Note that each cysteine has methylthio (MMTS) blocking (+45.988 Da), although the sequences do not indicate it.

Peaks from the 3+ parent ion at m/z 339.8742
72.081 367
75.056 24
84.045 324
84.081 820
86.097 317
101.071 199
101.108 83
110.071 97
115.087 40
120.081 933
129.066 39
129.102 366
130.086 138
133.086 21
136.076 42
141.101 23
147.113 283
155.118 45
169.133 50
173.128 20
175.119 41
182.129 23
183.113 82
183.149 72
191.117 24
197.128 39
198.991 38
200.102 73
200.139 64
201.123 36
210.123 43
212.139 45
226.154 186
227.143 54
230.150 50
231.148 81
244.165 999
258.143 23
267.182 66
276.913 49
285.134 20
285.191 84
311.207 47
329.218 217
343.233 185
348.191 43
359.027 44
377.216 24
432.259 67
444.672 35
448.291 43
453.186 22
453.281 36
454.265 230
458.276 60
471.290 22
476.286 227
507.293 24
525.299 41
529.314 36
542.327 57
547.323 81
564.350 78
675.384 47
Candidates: {"KTVFAQVPK": "99%"}
PTMs: none
Chemical formula: C48H80N12O12
Matched intensity: 80%
Backbone bonds with an ion: 7 of 8
Source protein: Reticulon-like protein 1 (RTN1, Q04947)
Species: Saccharomyces cerevisiae
Observed mass: 1016.601 Da
Fragment assignments:
y1: 147.11
y2: 244.17
y3: 343.23
y4: 471.29
y5: 542.33
b2: 230.15
b3: 329.22
b4: 476.29
b5: 547.32
b6: 675.38
y1-H2O: 129.10
y1-NH3: 130.09
y2-H2O: 226.15
y4-H2O: 453.28
y4-NH3: 454.27
y5-NH3: 525.30
b2-H2O: 212.14
b3-H2O: 311.21
b4-H2O: 458.28
b5-H2O: 529.31
a1: 101.11
a4: 448.29
int. VP-CO: 169.13
int. TV-CO: 173.13
int. TV-H2O: 183.11
int. VP: 197.13
int. AQ: 200.10
int. TV: 201.12
int. TVF: 348.19
immonium V: 72.08
immonium Q-NH3: 84.05
immonium K-NH3: 84.08
immonium Q: 101.07
immonium F: 120.08

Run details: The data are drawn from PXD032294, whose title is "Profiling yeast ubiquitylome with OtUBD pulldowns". Biological source: Saccharomyces cerevisiae. Recorded for this sample: material: whole cell lysate, affinity pulldown eluate; medium: YPD; time: mid-exponential phase. The proteins underwent trypsin digestion. Acquisition was done on Q Exactive.